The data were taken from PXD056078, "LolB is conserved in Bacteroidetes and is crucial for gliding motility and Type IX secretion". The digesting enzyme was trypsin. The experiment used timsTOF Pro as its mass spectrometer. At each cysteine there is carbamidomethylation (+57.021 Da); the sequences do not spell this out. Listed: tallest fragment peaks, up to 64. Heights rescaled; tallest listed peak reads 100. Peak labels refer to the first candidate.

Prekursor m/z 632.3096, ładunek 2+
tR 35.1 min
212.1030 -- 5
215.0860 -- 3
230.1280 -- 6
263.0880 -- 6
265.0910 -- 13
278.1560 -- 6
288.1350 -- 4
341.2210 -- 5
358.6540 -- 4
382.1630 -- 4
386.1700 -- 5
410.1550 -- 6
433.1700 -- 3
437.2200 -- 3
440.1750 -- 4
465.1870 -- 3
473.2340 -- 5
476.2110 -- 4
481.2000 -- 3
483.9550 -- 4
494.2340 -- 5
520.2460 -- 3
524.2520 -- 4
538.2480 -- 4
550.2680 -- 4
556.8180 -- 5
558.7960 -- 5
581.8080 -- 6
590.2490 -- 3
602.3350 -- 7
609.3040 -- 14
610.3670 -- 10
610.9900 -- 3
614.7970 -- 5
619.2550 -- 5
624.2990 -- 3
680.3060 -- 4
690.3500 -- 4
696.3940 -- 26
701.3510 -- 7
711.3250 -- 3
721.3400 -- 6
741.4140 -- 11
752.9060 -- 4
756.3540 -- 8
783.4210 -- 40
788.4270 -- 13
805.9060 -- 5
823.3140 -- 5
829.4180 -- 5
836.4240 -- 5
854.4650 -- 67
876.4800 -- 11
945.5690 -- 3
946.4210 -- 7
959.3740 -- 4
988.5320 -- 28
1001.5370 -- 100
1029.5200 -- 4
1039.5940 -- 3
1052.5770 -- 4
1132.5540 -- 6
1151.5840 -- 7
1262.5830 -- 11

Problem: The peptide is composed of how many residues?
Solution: It has 11 residues.

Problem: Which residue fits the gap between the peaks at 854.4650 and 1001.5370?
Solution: The residue matching the gap of 147.0720 is phenylalanine (F), residue mass 147.0684.

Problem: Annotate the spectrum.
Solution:
1001.5370 y9+
854.4650 y8+
783.4210 y7+
696.3940 y6+
263.0880 b2+
1132.5540 y10+
410.1550 b3+
382.1630 a3+
481.2000 b4+

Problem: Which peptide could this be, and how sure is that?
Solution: MMFASSTYVVK, 0.99

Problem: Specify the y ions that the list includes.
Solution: y6, y7, y8, y9 and y10.

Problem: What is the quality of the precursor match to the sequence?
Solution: Since the calculated m/z is 632.3092, the error works out to +0.6 ppm.